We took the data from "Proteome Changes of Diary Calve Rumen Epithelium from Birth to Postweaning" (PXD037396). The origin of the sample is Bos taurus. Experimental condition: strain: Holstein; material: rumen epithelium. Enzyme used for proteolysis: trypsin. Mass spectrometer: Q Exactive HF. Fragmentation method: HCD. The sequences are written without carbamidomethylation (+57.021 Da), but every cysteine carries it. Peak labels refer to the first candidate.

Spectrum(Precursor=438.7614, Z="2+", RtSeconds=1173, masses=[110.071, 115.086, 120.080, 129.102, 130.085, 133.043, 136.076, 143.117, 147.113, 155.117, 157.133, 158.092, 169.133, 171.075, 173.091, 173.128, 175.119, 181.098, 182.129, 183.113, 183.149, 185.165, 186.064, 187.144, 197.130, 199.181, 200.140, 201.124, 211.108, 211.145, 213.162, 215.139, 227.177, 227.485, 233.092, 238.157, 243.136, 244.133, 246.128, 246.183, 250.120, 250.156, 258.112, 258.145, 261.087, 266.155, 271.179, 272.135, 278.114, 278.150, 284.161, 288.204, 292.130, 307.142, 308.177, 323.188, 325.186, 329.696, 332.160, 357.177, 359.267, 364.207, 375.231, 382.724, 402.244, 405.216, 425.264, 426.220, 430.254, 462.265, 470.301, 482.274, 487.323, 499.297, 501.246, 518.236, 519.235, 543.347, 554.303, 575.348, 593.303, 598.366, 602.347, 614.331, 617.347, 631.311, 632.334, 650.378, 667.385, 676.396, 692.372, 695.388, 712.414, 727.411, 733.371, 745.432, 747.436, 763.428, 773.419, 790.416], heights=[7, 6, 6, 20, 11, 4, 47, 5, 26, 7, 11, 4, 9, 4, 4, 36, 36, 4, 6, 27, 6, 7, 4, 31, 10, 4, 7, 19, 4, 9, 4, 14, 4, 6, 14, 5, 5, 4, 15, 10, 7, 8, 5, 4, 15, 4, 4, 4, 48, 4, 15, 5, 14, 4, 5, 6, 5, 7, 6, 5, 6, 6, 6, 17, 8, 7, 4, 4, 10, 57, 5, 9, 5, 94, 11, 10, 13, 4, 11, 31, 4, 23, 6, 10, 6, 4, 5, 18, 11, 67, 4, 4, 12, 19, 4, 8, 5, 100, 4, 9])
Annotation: y7 (763.428), y6 (676.396), y4 (462.265), a2 (173.128), y1 (175.119), y5 (575.348), b2-H2O (183.113), b2 (201.124), b3-H2O (284.161), y6-H2O++ (329.696), y3 (375.231), y2 (288.204), y2-NH3 (271.179), y1-NH3 (158.092)
Possible peptides:
- ISTISSIR (confidence 99%)
PTMs: none | Error: +0.7 ppm | Matched intensity: 33% | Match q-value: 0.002 | Species: Bos taurus